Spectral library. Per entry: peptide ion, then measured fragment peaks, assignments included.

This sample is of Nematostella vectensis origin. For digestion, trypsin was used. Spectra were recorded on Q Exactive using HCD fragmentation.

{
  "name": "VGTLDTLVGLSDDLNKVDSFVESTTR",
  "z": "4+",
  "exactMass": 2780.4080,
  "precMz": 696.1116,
  "m_z": [201.12,203.07,207.11,215.14,219.15,226.12,228.13,229.12,233.17,240.14,243.14,244.13,258.15,259.14,261.16,276.17,298.21,312.16,313.15,318.09,320.13,330.17,332.12,346.68,353.22,355.16,371.23,377.21,387.19,408.22,443.25,464.25,468.24,486.25,537.26,557.27,569.29,570.31,575.28,583.30,587.30,593.29,593.39,599.34,635.32,650.34,664.36,674.35,682.38,691.85,692.36,700.39,748.39,765.38,772.38,781.45,799.46,805.91,821.41,822.40,831.44,838.47,839.44,854.41,856.48,863.42,886.43,887.42,894.95,897.92,898.43,906.93,926.45,935.49,942.50,951.49,952.48,955.48,956.43,957.45,960.49,963.49,969.56,974.45,982.98,983.49,987.00,991.99,1036.53,1041.49,1042.02,1057.50,1121.51,1139.58,1140.55,1144.55,1225.62,1268.64,1312.67,1382.68],
  "rel_int": [0.14,0.03,0.03,0.06,0.07,0.07,0.03,0.09,0.07,0.06,0.04,0.02,0.08,0.03,0.07,0.06,0.03,0.03,0.15,0.10,0.03,0.07,0.03,0.03,0.07,0.03,0.02,0.12,0.08,0.04,0.03,0.52,0.03,0.06,0.03,0.02,0.14,0.03,0.12,0.09,0.08,1.00,0.03,0.03,0.03,0.05,0.07,0.03,0.24,0.03,0.46,0.17,0.08,0.08,0.03,0.11,0.06,0.08,0.11,0.03,0.02,0.16,0.11,0.03,0.11,0.11,0.03,0.08,0.09,0.03,0.06,0.20,0.15,0.04,0.08,0.07,0.05,0.02,0.03,0.02,0.03,0.06,0.06,0.02,0.03,0.08,0.06,0.22,0.10,0.29,0.03,0.08,0.03,0.07,0.23,0.03,0.03,0.06,0.02,0.03],
  "ann": ["internal LS","internal SD","","internal TL","","","internal LN","internal LD","","b3-H2O","internal NK","","b3","y2-NH3","","y2","","internal TLD-H2O","","internal SDD","","internal TLD","","y6²⁺","b4-H2O","","b4","y3","internal GTLD","","internal LDTL","y4","b5-H2O","b5","","","b6-H2O","","y5-H2O","","b6","y5","","","","","","y6-H2O","b7-H2O","y12²⁺","y6","b7","y13²⁺","","","b8-H2O","b8","y14²⁺","y7-H2O","y7-NH3","","b9-H2O","","y15-H2O²⁺","b9","y15²⁺","","","","y16-H2O²⁺","y16-NH3²⁺","y16²⁺","y8","","","","","","","","","y17²⁺","b10","","y18-H2O²⁺","y18-NH3²⁺","","y18²⁺","b20-H2O²⁺","y9","","","","y21-H2O²⁺","y10","","","y11","","y12"]
}
Confidence in the match: confident

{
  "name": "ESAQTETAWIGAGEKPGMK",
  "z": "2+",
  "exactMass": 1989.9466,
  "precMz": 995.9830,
  "m_z": [147.11,155.08,159.08,171.08,199.07,200.10,204.13,212.10,213.09,217.08,224.10,228.14,230.11,231.10,240.13,242.11,252.10,270.11,286.12,287.13,288.12,305.14,314.13,315.13,335.17,341.22,370.17,380.16,398.17,414.21,416.18,428.22,432.17,432.23,442.19,443.23,481.21,482.19,496.20,499.21,500.21,517.22,542.31,556.31,560.32,571.25,599.86,600.27,610.25,614.29,628.26,653.28,671.30,711.29,728.34,729.31,742.38,746.39,763.06,782.33,788.39,800.34,817.42,818.35,843.91,852.42,874.44,876.43,887.94,914.21,914.45,914.96,931.45,953.54,962.11,964.95,969.41,970.44,977.97,986.42,986.97,987.52,1004.43,1083.51,1099.51,1117.50,1144.07,1173.61,1175.59,1198.71,1199.69,1244.65,1345.69,1353.79,1354.78,1366.68,1474.73,1557.73,1575.79,1576.77],
  "rel_int": [0.04,0.03,0.03,0.06,0.04,0.12,0.03,0.03,0.03,0.06,0.10,0.12,0.04,0.03,0.03,0.02,0.06,0.14,0.04,0.15,0.03,0.07,0.04,0.09,0.06,0.02,0.03,0.03,0.10,0.06,0.09,0.04,0.03,0.82,0.07,0.04,0.15,0.08,0.03,0.16,0.04,0.06,0.03,0.08,0.26,0.03,0.23,0.04,0.07,0.08,0.09,0.03,0.07,0.07,0.07,0.04,0.03,0.25,0.06,0.19,0.07,0.12,0.15,0.09,0.03,0.03,1.00,0.03,0.07,0.06,0.07,0.03,0.03,0.03,0.06,0.06,0.02,0.08,0.03,0.10,0.24,0.61,0.10,0.06,0.06,0.03,0.03,0.57,0.03,0.08,0.06,0.28,0.32,0.13,0.15,0.06,0.18,0.02,0.15,0.17],
  "ann": ["y1","internal PG","internal SA","","b2-H2O","internal AQ","","internal QT-H2O","internal TE-H2O","b2","","","internal QT","internal TE","","","","b3-H2O","internal PGM","internal SAQ","b3","","","internal GAGE","y3","","","","b4-H2O","y4-H2O","b4","","","y4","","","","","","b5-H2O","","b5","","","y5","","","","","","b6-H2O","","","","","b7-H2O","","y7","","","y15²⁺","b8-H2O","y8","b8","y16-NH3²⁺","y16²⁺","y9","","y17²⁺","","","","y18²⁺","","","","","","","b9-H2O","parent-H2O²⁺","y10","b9","","b10-H2O","b10","","y11","","","","y12","y13","","","","y14","","y15",""]
}
Confidence in the match: confident

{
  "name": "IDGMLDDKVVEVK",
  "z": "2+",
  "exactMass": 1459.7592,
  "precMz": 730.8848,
  "m_z": [101.07,102.06,104.05,110.07,120.08,129.10,130.09,131.12,133.04,136.08,147.11,155.08,159.09,173.13,175.12,183.11,187.14,189.07,197.13,201.12,214.12,215.14,218.15,227.10,228.13,229.12,242.15,242.19,246.18,247.11,260.20,266.15,272.17,282.18,284.16,286.14,299.14,300.19,304.10,323.17,327.13,341.18,346.18,353.19,357.21,364.19,369.22,374.24,375.23,381.19,386.21,389.19,417.18,428.25,445.23,473.31,474.30,499.30,518.27,522.80,588.33,600.34,606.30,616.83,673.86,674.35,701.46,721.88,724.69,725.03,735.35,816.47,828.44,845.44,848.43,878.47,888.42,907.96,919.47,920.46,931.51,944.51,987.48,1005.49,1006.53,1014.53,1015.53,1032.54,1044.59,1045.57,1046.56,1081.61,1086.55,1134.57,1147.58,1215.59,1218.62,1220.58,1232.66,1347.68],
  "rel_int": [0.09,0.07,0.13,0.19,0.13,1.00,0.28,0.07,0.06,0.30,0.47,0.06,0.09,0.16,0.15,0.13,0.19,0.06,0.11,0.26,0.10,0.15,0.12,0.08,0.06,0.19,0.15,0.11,0.42,0.06,0.06,0.08,0.06,0.10,0.16,0.48,0.17,0.06,0.13,0.11,0.11,0.19,0.08,0.07,0.10,0.06,0.06,0.06,0.10,0.10,0.06,0.09,0.14,0.06,0.06,0.06,0.07,0.10,0.12,0.12,0.10,0.18,0.06,0.41,0.09,0.35,0.08,0.11,0.08,0.07,0.09,0.09,0.09,0.11,0.09,0.09,0.06,0.06,0.13,0.07,0.23,0.07,0.12,0.20,0.12,0.08,0.08,0.06,0.25,0.25,0.11,0.14,0.07,0.09,0.08,0.10,0.20,0.15,0.08,0.07],
  "ann": ["","Imm-E","Imm-M","","","y1-H2O","y1-NH3","","","","y1","","","","","","","","","a2","","","","","","b2","","","y2","","","","","","","b3","","","internal DGM","","","","","","y3-H2O","","","","y3","","","a4","b4","","","","y4","","","y9²⁺","y10²⁺","","","y11²⁺","","y12²⁺","y6","parent-H2O²⁺","","","","y7","","","","","b8","","","","y8","","b9","","","","","","y9","","","","b10","","","b11","","","y11","y12"]
}
Confidence in the match: confident